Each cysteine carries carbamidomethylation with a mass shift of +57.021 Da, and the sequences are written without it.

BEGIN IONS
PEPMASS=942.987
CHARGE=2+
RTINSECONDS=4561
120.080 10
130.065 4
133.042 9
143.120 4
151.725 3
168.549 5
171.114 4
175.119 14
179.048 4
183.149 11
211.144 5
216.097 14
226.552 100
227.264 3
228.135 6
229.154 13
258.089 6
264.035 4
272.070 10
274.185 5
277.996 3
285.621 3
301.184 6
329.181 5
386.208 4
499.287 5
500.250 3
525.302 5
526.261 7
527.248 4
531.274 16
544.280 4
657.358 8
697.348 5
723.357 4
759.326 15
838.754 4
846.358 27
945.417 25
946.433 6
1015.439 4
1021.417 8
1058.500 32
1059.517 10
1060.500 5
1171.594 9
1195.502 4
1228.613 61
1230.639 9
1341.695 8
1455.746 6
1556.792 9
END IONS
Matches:
  SAGITNIGIIVSPENRED - 99%
Mods: none
Chemical formula: C79H133N23O30
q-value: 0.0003
From protein: Glucose-1-phosphate thymidylyltransferase (CBS1_06870, A0ABX5QT57)
Protein's organism: Fervidobacterium changbaicum
Precursor neutral mass: 1883.959 Da
Specificity: one end was not made by the enzyme
Order taken from the database: S1-G3, P13-D18
Interpreted peaks:
internal GI	171.114
b3	216.097
internal NI	228.135
a4	301.184
b4	329.181
b6-H2O	526.261
b6-NH3	527.248
b7	657.358
b8-NH3	697.348
y6	759.326
y7	846.358
y8	945.417
y9	1058.500
y10	1171.594
y11	1228.613
y12	1341.695
y13	1455.746
y14	1556.792

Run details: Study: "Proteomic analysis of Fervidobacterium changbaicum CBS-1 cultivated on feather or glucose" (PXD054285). Sample: Fervidobacterium changbaicum. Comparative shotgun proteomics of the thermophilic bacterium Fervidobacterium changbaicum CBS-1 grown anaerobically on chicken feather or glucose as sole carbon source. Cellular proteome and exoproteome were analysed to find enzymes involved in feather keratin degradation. Sample details: strain: CBS-1; genome: CP026721. Protease: trypsin. Instrument for these spectra: Orbitrap Exploris 480.